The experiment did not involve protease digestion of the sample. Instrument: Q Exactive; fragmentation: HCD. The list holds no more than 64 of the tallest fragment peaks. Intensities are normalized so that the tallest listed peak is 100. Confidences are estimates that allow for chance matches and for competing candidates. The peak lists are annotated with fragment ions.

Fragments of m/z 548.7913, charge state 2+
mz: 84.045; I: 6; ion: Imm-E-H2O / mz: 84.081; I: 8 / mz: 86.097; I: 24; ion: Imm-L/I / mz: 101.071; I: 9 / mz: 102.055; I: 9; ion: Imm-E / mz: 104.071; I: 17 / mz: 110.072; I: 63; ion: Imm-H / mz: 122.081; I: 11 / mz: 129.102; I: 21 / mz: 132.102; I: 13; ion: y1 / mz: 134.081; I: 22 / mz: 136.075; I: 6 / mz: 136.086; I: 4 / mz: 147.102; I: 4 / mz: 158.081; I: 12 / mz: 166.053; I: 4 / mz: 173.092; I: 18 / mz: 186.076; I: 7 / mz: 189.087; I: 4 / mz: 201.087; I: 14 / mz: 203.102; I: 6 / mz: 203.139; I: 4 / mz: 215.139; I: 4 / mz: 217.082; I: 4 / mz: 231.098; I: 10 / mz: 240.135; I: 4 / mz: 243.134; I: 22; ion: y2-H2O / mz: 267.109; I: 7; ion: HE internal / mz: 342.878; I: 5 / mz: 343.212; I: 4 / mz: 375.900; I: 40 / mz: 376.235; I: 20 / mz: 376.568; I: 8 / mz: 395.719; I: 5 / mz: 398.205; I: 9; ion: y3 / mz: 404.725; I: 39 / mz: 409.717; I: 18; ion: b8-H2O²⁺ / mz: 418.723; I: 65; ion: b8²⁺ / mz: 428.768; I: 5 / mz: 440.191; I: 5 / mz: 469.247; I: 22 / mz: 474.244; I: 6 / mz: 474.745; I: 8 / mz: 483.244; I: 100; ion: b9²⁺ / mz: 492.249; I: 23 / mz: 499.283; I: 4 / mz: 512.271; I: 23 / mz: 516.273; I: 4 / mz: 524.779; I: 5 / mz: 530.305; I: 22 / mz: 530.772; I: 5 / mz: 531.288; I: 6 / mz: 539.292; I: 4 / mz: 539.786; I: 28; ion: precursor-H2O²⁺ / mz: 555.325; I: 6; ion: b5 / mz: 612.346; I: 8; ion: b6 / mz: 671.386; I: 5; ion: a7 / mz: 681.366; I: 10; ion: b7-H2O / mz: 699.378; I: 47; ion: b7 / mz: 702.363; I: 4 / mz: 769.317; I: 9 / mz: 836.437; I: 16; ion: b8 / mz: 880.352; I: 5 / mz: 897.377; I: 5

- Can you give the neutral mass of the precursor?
  M = (m/z − 1.00728) × 2 = 1095.568 Da.

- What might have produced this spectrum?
  REVVAGSHEL
Probability correct: 0.99

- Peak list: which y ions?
  y1 and y3.

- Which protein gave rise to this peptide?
  Spectrin beta chain, non-erythrocytic 1 (SPTBN1, Q01082), residues 1717 to 1726.